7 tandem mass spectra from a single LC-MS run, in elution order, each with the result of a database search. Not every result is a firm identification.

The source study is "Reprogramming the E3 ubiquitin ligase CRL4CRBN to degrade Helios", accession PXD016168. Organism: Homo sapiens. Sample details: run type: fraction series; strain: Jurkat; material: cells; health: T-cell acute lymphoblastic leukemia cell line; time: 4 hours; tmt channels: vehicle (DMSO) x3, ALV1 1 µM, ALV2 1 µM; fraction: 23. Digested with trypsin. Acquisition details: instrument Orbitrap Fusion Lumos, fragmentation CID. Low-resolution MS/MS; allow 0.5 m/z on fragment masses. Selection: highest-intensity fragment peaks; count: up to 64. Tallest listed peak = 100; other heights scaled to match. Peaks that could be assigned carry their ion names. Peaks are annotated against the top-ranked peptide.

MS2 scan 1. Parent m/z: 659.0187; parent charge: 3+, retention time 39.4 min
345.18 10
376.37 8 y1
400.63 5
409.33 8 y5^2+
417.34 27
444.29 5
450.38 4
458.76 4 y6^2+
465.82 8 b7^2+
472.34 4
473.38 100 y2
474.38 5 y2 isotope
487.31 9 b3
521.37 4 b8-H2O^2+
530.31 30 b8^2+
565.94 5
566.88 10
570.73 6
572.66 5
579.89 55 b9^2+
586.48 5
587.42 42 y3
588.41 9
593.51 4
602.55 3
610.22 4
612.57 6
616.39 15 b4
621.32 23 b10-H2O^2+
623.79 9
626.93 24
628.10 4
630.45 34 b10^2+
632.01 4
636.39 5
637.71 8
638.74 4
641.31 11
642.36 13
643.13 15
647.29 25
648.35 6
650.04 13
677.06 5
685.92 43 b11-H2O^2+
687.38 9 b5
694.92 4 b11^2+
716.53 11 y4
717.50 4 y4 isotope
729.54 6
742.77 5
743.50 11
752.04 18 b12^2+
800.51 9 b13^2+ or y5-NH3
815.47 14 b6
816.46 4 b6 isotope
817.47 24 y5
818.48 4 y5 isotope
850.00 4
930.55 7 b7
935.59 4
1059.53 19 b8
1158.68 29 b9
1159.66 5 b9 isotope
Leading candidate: (+229.16)-SAVEAQN(+0.98)EVTENPK(+229.16) (0.90); alternatively (+229.16)-SAVEAQ(+0.98)NEVTENPK(+229.16) (0.10)
Modified residues: a TMT 6/10/11-plex tag on the N-terminus, deamidation on N7 and a TMT 6/10/11-plex tag on K14; Formula: C78[13C]8H141N19[15N]2O31; Intensity explained: 65%; Taxon: Homo sapiens; Order not shown by the fragments: S1-V3

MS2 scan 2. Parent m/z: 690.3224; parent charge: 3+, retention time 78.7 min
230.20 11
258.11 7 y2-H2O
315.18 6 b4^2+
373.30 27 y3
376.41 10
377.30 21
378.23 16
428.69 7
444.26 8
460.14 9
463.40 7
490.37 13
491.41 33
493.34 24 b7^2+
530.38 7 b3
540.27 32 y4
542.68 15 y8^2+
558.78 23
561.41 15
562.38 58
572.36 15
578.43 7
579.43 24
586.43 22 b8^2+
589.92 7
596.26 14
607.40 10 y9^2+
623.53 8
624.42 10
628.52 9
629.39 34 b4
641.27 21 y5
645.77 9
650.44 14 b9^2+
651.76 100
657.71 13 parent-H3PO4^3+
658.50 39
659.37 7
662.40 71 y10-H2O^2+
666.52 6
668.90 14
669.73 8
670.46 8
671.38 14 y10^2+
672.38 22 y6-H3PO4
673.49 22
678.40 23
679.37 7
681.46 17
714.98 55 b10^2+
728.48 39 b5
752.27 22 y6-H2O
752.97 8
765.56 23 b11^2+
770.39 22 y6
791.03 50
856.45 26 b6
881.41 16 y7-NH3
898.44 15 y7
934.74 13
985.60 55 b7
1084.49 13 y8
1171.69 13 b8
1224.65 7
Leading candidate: (+229.16)-GQDVVQEWQETS(+79.97)PTR (0.95)
Modified residues: a TMT 6/10/11-plex tag on the N-terminus and phosphorylation on S12; Formula: C82[13C]4H135N23[15N]O33P; Intensity explained: 49%; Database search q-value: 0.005; Taxon: Homo sapiens; Order not shown by the fragments: G1-D3, P13-R15

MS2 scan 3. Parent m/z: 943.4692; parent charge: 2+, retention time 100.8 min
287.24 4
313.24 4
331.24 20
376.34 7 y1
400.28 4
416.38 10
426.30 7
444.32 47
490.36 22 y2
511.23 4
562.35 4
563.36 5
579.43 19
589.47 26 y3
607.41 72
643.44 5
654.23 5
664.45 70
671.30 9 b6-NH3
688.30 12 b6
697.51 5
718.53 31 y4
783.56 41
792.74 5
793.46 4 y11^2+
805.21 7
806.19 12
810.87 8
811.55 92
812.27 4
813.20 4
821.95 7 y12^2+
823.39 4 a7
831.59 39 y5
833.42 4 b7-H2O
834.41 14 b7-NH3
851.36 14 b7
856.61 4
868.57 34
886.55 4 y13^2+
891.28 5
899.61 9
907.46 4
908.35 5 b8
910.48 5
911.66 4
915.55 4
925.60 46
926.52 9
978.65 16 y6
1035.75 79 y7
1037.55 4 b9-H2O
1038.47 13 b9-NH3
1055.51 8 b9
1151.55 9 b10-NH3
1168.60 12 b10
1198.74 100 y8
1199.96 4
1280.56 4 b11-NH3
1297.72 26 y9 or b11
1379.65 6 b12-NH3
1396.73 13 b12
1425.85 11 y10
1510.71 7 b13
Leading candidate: NEGC(+57.02)QVYGFLEVNK(+229.16) (0.99)
Modified residues: carbamidomethylation on C4 and a TMT 6/10/11-plex tag on K14; Formula: C80[13C]4H129N20[15N]O26S; Intensity explained: 46%; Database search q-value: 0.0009; Taxon: Homo sapiens; Order not shown by the fragments: Q5-V6

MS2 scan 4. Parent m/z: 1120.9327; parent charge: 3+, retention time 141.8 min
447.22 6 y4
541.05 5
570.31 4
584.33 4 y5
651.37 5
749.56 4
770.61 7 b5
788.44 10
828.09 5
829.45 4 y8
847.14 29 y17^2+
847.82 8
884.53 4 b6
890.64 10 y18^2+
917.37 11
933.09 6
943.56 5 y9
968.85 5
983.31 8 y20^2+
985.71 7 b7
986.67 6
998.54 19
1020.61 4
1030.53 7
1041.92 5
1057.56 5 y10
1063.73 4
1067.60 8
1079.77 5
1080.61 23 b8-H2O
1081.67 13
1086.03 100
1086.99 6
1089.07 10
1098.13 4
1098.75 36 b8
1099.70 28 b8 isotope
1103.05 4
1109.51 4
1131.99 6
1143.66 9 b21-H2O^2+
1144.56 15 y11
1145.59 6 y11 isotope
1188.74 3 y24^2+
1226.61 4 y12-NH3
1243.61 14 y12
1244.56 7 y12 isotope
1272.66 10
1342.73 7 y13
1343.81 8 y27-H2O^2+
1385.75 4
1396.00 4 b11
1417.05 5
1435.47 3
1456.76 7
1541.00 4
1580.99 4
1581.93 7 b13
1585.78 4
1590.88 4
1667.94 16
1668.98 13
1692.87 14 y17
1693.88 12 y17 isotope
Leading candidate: (+229.16)-LVNTLNTIPSLGQ(+0.98)SPGPVVVSNNSSAHGSQR (0.60); alternatively (+229.16)-LVNTLNTIPSLGQSPGPVVVSNNSSAHGSQR selected as M+1 (0.25)
Taxon: Homo sapiens

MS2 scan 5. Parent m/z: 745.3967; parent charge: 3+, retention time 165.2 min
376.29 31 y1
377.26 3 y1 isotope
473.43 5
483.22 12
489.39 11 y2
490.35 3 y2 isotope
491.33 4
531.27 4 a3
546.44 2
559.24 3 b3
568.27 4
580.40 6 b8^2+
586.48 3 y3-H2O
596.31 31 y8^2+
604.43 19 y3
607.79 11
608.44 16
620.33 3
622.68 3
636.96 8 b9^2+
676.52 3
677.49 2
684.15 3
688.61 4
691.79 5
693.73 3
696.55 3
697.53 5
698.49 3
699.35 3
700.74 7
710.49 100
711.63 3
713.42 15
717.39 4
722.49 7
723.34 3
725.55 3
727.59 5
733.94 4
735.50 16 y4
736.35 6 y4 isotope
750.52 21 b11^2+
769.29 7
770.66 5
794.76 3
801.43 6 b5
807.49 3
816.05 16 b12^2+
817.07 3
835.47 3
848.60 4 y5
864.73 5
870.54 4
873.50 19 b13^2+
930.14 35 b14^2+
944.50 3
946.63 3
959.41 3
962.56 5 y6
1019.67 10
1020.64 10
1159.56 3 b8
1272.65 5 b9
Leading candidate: (+229.16)-SNQQ(+0.98)LENDLNLMDIK(+229.16) (0.65); alternatively (+229.16)-SN(+0.98)QQLENDLNLMDIK(+229.16) (0.20); alternatively (+229.16)-SNQ(+0.98)QLENDLNLMDIK(+229.16) (0.10)
Taxon: Homo sapiens

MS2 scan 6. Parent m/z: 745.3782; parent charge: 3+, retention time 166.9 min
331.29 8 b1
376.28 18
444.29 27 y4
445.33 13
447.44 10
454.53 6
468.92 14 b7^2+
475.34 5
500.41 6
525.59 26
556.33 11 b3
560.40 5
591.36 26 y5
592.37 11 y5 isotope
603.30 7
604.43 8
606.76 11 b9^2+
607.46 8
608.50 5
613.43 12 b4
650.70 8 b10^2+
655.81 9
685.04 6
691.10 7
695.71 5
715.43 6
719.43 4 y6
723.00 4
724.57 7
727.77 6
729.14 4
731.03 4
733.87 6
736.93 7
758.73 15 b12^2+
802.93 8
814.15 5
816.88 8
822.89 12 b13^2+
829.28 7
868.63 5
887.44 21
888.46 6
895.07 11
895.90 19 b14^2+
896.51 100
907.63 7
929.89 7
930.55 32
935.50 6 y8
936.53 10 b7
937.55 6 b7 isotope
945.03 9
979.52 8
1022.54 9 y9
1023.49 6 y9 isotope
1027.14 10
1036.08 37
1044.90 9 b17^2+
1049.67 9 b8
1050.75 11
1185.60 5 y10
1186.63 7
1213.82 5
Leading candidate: (+229.16)-TPQGPPEIYSDTQFPSLQ (0.90)
Modified residues: a TMT 6/10/11-plex tag on the N-terminus; Formula: C98[13C]4H153N22[15N]O33; Intensity explained: 33%; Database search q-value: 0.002; Taxon: Homo sapiens; Order not shown by the fragments: P2-Q3, P5-E7, D11-T12, P15-L17

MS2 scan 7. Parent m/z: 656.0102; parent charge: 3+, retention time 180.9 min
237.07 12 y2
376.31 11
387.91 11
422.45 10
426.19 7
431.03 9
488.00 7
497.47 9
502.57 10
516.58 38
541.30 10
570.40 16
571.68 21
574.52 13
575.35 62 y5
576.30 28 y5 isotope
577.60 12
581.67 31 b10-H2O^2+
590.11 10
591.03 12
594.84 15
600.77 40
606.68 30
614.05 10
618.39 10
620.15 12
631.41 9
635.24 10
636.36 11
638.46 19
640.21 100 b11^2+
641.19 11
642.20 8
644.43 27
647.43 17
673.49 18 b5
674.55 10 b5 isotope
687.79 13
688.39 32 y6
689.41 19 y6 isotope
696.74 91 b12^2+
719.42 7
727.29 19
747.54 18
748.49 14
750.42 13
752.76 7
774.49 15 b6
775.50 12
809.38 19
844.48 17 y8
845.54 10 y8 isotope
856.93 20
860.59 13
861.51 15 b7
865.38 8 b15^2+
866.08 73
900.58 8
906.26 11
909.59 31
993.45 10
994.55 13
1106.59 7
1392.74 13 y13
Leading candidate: (+229.16)-TSGVVTSC(+57.02)TGVLPQLSM (0.90)
Modified residues: a TMT 6/10/11-plex tag on the N-terminus and carbamidomethylation on C8; Formula: C80[13C]4H145N20[15N]O28S2; Intensity explained: 39%; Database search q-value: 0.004; Taxon: Homo sapiens; Order not shown by the fragments: T1-V4, C8-T9, G10-V11, P13-L15, S16-M17